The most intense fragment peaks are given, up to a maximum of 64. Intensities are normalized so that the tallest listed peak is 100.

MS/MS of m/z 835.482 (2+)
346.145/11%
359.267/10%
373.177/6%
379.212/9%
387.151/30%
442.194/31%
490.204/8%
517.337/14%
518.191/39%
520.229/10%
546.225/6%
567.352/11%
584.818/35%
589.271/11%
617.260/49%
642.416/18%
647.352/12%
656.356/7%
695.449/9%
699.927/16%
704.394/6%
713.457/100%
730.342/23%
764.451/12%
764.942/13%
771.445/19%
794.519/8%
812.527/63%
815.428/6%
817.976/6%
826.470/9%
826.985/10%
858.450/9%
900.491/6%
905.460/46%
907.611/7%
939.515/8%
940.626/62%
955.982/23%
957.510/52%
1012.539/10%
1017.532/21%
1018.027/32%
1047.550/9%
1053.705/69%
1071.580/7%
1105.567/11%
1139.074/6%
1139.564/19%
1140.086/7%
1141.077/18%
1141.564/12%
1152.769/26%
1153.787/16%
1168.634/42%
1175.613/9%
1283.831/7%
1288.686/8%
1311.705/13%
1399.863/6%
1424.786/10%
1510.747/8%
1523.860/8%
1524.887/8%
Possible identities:
  AAEDMVLKVPVGTLVK	99%
PTMs: none
Calculated mass: 1668.9484 Da
Cleavages seen: 12 of 15
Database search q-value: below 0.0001
Organism: Myxococcus xanthus
Precursor neutral mass: 1668.949 Da
Order not fixed by the main ion series: P10-V11, G12-T13
Assigned peaks:
713.457	y7
1053.705	y10
812.527	y8
940.626	y9
957.510	b9
617.260	b6
518.191	b5
387.151	b4
1152.769	y11
730.342	b7
642.416	y12(2+)
699.927	y13(2+)
517.337	y5
1311.705	b13
647.352	b13-H2O(2+)
764.451	y14(2+)
567.352	internal PVGTLV
346.145	internal DMV
589.271	a6
1424.786	b14
826.985	parent-NH3(2+)
359.267	y3
695.449	y7-H2O
858.450	b8
826.470	parent-H2O(2+)
1523.860	b15
794.519	y8-H2O
939.515	b9-H2O
1283.831	y12
656.356	b13(2+)
704.394	b14-NH3(2+)

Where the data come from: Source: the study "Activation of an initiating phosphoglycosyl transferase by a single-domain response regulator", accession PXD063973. Sample species: Myxococcus xanthus DK 1622. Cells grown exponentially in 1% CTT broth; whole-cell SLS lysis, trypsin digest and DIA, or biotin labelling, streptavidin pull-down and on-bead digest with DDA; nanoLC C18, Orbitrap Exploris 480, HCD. The sample: strain: DK1622 background; material: cells. Cleavage enzyme: trypsin. The measurements used Orbitrap Exploris 480 as the mass spectrometer and HCD for fragmentation.